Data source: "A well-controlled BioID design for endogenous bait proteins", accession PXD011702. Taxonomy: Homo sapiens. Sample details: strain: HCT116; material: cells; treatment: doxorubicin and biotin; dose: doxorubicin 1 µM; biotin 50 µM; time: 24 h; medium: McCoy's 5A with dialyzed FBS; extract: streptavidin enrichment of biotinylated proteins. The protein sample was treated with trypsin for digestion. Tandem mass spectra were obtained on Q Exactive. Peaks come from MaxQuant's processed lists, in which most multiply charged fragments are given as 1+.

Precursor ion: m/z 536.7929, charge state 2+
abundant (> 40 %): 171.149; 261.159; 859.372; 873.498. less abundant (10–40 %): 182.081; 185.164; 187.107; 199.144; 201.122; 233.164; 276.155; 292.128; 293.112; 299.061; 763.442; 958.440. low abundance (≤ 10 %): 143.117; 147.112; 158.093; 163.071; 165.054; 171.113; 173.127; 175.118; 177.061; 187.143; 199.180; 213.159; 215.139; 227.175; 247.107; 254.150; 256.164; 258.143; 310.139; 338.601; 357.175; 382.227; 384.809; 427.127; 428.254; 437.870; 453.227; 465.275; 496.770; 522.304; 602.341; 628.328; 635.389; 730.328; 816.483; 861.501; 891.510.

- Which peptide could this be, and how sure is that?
  1. LTLHGLQQY | 0.99

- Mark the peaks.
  [(182.081, "y1"), (187.143, "a2"), (215.139, "b2"), (292.128, "y2-18"), (293.112, "y2-17"), (310.139, "y2"), (382.227, "b7^2"), (465.275, "b4"), (522.304, "b5"), (635.389, "b6"), (763.442, "b7"), (873.498, "b8-18"), (891.510, "b8")]

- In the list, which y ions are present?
  y1 and y2.

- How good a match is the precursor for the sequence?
  The error is 0.0 ppm relative to the theoretical m/z of 536.7929.